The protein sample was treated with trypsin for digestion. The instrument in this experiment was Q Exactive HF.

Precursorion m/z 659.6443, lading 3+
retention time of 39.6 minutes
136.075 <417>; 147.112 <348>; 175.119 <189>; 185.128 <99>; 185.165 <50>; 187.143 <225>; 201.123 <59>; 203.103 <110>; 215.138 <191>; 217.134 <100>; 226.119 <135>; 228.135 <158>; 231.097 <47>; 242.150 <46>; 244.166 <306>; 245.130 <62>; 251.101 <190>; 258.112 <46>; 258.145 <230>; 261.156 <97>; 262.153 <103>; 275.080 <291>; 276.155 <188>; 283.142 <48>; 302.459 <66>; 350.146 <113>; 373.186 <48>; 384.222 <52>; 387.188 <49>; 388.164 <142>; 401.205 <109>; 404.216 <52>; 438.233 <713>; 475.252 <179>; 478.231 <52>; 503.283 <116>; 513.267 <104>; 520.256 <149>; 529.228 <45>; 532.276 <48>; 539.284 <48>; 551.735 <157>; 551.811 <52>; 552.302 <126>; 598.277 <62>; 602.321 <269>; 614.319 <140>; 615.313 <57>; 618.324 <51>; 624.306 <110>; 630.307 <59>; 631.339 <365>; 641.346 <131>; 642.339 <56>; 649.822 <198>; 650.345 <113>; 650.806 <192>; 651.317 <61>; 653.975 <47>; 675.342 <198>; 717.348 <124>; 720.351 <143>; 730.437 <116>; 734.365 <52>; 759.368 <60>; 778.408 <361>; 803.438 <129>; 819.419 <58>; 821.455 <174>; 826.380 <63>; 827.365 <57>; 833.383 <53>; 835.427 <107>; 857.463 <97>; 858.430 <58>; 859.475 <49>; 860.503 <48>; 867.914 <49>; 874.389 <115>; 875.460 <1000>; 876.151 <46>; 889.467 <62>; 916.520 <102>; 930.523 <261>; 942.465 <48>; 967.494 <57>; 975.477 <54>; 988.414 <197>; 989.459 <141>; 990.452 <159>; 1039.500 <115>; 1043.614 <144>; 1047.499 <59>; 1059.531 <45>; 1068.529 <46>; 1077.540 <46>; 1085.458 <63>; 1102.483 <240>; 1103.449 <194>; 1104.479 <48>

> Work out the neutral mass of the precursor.
Subtract 1.00728 from the m/z and multiply the result by 3: 1975.911 Da.

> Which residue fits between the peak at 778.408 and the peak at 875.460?
They sit 97.052 apart, and that matches proline (P) (residue mass 97.053).

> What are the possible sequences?
* DKKEEEDGGNPFQNLEK | confident

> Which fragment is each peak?
y1 = 147.112; b2-H2O = 226.119; y2-H2O = 258.145; y2 = 276.155; PFQ internal = 373.186; KEE internal = 387.188; y7 2+ = 438.233; y4 = 503.283; b10 2+ = 551.735; y5-NH3 = 614.319; b5 = 630.307; y5 = 631.339; y6 = 778.408; y7-NH3 = 858.430; y7 = 875.460; b9 = 988.414

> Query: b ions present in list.
b5, b9 and b10.